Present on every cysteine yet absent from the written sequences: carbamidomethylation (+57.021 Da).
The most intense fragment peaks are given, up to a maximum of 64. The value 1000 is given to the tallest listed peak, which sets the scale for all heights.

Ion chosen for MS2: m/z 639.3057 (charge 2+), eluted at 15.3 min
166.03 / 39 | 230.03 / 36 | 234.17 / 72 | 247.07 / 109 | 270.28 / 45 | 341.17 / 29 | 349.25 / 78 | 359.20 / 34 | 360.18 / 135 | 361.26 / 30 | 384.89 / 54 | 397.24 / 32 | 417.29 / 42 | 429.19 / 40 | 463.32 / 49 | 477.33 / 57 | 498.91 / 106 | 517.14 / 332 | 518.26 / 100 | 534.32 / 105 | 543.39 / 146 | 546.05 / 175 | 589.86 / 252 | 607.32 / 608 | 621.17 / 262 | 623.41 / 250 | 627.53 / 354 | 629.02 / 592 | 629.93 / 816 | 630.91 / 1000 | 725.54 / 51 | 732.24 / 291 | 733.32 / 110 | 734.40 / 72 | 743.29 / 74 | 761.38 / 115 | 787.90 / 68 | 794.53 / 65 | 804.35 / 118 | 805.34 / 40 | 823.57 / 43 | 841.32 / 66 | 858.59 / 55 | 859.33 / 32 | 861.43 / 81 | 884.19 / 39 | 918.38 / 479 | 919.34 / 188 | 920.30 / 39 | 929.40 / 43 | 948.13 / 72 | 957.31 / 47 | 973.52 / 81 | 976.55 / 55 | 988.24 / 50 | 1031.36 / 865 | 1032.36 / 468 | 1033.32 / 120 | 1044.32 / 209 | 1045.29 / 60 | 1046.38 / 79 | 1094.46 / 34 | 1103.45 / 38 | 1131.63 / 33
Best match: VM[+15.9949]LGETNPADSK
Match confidence: 90%
Alternatives: M[+15.9949]VDIAEGGQDVK (5%)
Different peptides fit this precursor.
Modified residues: oxidation on M2; Elemental formula: C52H88N14O21S; Cleavages seen: 8 of 11
Fragment ions for the first candidate: 234.17 y2, 349.25 y3, 517.14 y5, 732.24 y7, 861.43 y8, 918.38 y9, 1031.36 y10, 589.86 y11 2+, 247.07 b2, 360.18 b3, 417.29 b4, 546.05 b5, 761.38 b7, 929.40 b9, 1044.32 b10, 743.29 b7-H2O, 841.32 b8-NH3, 1103.45 a11, 629.93 prec-H2O 2+, 361.26 b3 M+1, 518.26 y5 M+1, 733.32 y7 M+1, 919.34 y9 M+1, 1032.36 y10 M+1, 1045.29 b10 M+1

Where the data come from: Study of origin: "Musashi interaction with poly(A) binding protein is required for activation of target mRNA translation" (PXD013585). Organism(s): Xenopus laevis. Experimental condition: material: oocytes; extract: glutathione pull-down, in-gel tryptic digest. Digestion protease: trypsin. Instrument of acquisition: LTQ Orbitrap Velos. Fragment m/z values are accurate only to about 0.5.